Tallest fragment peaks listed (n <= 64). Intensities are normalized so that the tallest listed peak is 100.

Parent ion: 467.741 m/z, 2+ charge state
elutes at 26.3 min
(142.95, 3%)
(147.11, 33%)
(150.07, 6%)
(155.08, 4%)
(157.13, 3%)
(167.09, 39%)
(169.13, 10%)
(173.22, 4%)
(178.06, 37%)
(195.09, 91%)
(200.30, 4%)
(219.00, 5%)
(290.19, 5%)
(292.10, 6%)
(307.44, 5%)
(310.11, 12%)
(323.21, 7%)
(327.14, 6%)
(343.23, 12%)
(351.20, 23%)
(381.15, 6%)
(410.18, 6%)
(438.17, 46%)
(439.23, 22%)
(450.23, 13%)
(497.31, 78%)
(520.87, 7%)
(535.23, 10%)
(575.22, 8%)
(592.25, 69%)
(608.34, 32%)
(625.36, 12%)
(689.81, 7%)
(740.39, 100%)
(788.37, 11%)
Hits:
1. GHDQPGPVK (prob. 99%)
PTMs: none | Formula: C40H63N13O13 | Share of listed intensity explained: 84% | Bonds covered: 7 of 8 | Precursor neutral mass: 933.467 Da | Order not shown by the fragments: P7-V8
Peak labels:
y7 740.39
b2 195.09
y5 497.31
b6 592.25
b4 438.17
a2 167.09
y1 147.11
y6-NH3 608.34
internal PGPV 351.20
y8^2+ 439.23
y3 343.23
y6 625.36
b3 310.11
b8 788.37
b5 535.23
b6-NH3 575.22
b3-H2O 292.10
internal HDQ 381.15
a4 410.18
internal PG 155.08

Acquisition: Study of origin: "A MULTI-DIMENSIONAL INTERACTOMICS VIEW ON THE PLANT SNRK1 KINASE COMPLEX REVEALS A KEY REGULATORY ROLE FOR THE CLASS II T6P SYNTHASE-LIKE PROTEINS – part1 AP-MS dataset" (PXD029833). Source organism: Arabidopsis thaliana. Protease used: trypsin.